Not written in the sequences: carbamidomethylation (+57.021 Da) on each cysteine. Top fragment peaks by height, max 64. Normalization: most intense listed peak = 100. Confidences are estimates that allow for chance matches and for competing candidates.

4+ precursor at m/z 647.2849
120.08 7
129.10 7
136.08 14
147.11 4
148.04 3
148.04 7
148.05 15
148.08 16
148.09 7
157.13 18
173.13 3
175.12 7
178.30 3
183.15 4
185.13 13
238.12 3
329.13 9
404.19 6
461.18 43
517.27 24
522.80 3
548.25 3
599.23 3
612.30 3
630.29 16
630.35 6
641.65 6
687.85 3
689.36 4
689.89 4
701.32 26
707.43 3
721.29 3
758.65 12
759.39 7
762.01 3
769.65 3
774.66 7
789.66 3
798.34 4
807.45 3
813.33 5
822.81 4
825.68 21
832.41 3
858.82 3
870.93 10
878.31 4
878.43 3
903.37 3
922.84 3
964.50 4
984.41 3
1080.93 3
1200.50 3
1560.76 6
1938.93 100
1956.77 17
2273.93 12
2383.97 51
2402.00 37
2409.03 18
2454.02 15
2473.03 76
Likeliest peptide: IAQLEEELEEEQSNM(ox)ELLNDR plus a calcium ion in place of two protons (+37.947 Da), site not determined
Match confidence: 40%
Could also be: something unlisted 60%
Peak labels:
* 157.13 = a2
* 175.12 = y1
* 185.13 = b2
* 404.19 = y3
* 517.27 = y4
* 630.35 = y5
* 759.39 = y6
* 1080.93 = y17 2+
* 1956.77 = b16
* 2273.93 = y18
* 2383.97 = y19-H2O
* 2402.00 = y19
* 2409.03 = y20-CH4SO
* 2473.03 = y20

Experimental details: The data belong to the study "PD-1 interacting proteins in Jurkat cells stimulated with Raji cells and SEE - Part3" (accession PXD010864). The analysed material came from Homo sapiens. Conditions of this sample: strain: Jurkat T cells with Raji B cells; material: cell lysate; extract: Strep-Tactin affinity purification of PD-1 complexes. For digestion, trypsin was used. The data come from Orbitrap Fusion Lumos. The software merged each recognised isotope cluster into one peak at charge 1.